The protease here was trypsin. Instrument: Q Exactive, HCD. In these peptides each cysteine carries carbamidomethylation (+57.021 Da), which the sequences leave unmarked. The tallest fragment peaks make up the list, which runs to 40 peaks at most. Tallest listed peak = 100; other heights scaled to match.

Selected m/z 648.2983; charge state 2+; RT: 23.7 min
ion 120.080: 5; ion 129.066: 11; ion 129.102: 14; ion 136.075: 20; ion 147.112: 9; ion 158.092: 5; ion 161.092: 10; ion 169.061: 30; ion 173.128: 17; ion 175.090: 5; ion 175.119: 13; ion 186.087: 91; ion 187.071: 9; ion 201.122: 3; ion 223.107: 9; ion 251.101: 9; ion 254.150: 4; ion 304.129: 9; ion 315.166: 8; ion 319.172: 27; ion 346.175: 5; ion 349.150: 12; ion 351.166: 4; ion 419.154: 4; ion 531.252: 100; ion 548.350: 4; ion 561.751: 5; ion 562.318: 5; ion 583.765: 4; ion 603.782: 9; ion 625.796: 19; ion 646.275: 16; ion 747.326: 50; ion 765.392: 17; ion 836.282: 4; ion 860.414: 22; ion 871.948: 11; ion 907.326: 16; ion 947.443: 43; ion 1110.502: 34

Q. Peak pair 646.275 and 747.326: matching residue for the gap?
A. Gap 101.051: threonine (T), residue mass 101.048.

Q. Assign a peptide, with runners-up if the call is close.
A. GQYSLTDPDGSR [almost certain]

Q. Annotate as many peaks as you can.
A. 175.119: y1; 319.172: y3; 531.252: y5; 646.275: y6; 747.326: y7; 860.414: y8; 947.443: y9; 1110.502: y10; 186.087: b2; 349.150: b3; 169.061: b2-NH3; 419.154: b4-NH3; 158.092: a2; 173.128: internal SL-CO; 201.122: internal SL; 223.107: internal YS-CO; 251.101: internal YS; 136.075: Y immonium

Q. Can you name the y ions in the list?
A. y1, y3, y5, y6, y7, y8, y9 and y10.

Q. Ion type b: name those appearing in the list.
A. b2 and b3.

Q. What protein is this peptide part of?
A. Uncharacterized protein (PSYICH_LOCUS12783, A0A9P0D669), residues 100 to 111.

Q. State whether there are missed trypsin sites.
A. Missed sites: 0.